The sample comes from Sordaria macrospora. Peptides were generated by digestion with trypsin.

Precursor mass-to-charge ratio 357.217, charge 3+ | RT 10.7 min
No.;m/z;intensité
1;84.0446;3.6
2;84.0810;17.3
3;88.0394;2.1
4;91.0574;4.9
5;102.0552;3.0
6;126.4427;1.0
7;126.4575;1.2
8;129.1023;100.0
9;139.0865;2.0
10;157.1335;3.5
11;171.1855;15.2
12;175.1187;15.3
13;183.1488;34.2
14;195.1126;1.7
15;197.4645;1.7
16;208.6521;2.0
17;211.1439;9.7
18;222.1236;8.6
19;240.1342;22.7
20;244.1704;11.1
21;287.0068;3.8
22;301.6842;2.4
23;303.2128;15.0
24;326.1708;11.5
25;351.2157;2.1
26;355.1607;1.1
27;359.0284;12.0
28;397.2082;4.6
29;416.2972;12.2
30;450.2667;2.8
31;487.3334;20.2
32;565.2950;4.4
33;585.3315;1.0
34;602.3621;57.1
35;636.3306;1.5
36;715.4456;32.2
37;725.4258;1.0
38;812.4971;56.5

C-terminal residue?
Residue: arginine (R).

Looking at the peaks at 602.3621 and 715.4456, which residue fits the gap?
Spacing 113.0835 -> leucine or isoleucine (L/I), residue mass 113.0841.

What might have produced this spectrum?
EKPLDALKR, 0.99

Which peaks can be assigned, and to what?
175.1187: y1
303.2128: y2
416.2972: y3
208.6521: y3++
487.3334: y4
244.1704: y4++
602.3621: y5
301.6842: y5++
715.4456: y6
812.4971: y7
585.3315: y5-NH3
240.1342: b2-H2O
450.2667: b4-H2O
565.2950: b5-H2O
636.3306: b6-H2O
102.0552: a1
351.2157: prec-H2O+++
183.1488: int PL-CO
211.1439: int PL
326.1708: int PLD
397.2082: int PLDA
84.0446: Imm-E-H2O
84.0810: Imm-K-NH3
88.0394: Imm-D

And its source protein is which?
Dehydrogenase FUB6 (SMACR_05844, A0A8S8ZIN7), residues 216 to 224.

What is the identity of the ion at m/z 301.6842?
The signal at m/z 301.6842 is annotated y5++: the last 5 residues (DALKR), charge 2+.